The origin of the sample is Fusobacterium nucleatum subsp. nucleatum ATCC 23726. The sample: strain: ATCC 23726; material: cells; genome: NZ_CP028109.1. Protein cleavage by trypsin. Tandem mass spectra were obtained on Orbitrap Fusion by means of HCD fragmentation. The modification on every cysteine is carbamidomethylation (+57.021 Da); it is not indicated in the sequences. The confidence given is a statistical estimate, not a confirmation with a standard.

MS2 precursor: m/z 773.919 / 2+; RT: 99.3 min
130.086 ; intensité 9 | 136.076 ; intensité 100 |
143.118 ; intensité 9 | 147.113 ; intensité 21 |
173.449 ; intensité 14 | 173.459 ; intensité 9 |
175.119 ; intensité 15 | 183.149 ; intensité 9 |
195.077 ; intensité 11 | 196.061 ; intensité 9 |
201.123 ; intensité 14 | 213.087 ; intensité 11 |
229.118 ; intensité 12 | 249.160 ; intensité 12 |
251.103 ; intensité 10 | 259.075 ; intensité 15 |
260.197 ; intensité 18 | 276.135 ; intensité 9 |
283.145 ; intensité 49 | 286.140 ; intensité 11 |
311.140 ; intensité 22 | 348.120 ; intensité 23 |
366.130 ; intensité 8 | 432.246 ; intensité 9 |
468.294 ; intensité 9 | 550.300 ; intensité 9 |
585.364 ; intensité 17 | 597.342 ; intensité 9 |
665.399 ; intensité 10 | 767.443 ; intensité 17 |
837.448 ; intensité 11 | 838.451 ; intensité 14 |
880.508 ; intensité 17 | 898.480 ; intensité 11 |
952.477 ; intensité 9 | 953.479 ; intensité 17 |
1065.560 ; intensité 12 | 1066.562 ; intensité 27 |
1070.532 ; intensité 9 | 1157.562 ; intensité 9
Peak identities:
147.113: y1 +K
468.294: y4 +HLA
597.342: y5 +E
767.443: y7 +GL
311.140: b2 +YF
130.086: y1-NH3
201.123: y2-NH3
283.145: a2
136.076: Imm-Y
Leading candidate: YFLNELGLEHLAK (secure)
Modifications: none
Molecular formula: C73H111N17O20
Monoisotopic mass: 1545.8191 Da
Explained intensity: 39%
Bond coverage: 5 of 12
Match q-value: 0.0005
Residues the ladder does not order: Y1-F2, L3-L6, G7-L8, H10-A12
Another precursor seems to contribute: AFGLSGDGLYLYNR (2+), giving y1 175.119, b3 276.135, y7 898.480, y9 1070.532, y10 1157.562